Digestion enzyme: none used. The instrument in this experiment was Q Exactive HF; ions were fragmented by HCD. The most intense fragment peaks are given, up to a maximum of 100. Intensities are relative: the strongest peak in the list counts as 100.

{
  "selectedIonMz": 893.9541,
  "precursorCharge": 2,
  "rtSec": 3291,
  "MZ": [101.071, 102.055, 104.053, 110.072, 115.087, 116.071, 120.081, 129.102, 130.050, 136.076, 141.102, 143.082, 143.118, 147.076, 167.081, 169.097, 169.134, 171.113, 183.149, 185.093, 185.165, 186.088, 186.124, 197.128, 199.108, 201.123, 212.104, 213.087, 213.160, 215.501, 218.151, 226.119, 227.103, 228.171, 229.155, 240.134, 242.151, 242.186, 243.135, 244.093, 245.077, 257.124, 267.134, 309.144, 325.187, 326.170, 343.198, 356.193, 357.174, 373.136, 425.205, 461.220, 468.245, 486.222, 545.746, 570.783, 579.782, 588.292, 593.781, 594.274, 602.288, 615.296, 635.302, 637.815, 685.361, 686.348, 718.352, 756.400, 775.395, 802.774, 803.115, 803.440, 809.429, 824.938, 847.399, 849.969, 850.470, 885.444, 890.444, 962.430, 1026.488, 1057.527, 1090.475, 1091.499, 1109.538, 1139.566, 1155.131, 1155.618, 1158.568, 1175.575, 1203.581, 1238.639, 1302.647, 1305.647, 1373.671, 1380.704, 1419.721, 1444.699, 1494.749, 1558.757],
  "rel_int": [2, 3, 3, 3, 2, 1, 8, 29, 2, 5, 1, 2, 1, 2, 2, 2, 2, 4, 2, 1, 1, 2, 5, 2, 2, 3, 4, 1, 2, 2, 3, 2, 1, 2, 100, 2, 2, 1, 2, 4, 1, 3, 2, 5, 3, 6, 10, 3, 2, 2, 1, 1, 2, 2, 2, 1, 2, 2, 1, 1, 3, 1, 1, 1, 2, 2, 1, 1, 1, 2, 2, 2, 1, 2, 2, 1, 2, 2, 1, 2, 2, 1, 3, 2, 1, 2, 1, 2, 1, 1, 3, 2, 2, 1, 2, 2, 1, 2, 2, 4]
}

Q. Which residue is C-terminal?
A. Leucine or isoleucine [L/I].

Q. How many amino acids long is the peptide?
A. Residues: 17.

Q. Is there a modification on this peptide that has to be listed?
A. The answer is yes: oxidation on M3.

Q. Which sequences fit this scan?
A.
* GKM(+15.99)QGSLEDQIVAANPL | 0.99

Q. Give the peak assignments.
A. Q immonium 101.071, E immonium 102.055, M immonium 104.053, int. AA-CO 115.087, int. AA 143.082, int. VA-CO 143.118, b2-NH3+ 169.097, int. VA 171.113, int. IV-CO 185.165, int. QG 186.088, b2+ 186.124, int. SL 201.123, int. NP 212.104, int. IV 213.160, y2+ 229.155, int. QI 242.151, int. LE 243.135, int. DQ 244.093, int. ED 245.077, int. AAN 257.124, y3-H2O+ 325.187, y3-NH3+ 326.170, y3+ 343.198, int. VAAN 356.193, int. DQI 357.174, int. EDQ 373.136, b4+ 461.220, y5-NH3+ 468.245, int. LEDQ 486.222, b10++ 545.746, b11-NH3++ 593.781, b11++ 602.288, b7+ 718.352, b8+ 847.399, parent-NH3++ 885.444, b9+ 962.430, b10-CH4SO+ 1026.488, b10+ 1090.475, b11-CH4SO+ 1139.566, a11+ 1175.575, b11+ 1203.581, b12-CH4SO+ 1238.639, b12+ 1302.647, b13+ 1373.671, b14-CH4SO+ 1380.704, b14+ 1444.699, b15-CH4SO+ 1494.749, b15+ 1558.757

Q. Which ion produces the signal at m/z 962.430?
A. It is b9+ at m/z 962.430: the first 9 residues (GKMQGSLED), charge 1+.

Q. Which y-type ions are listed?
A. y2 and y3.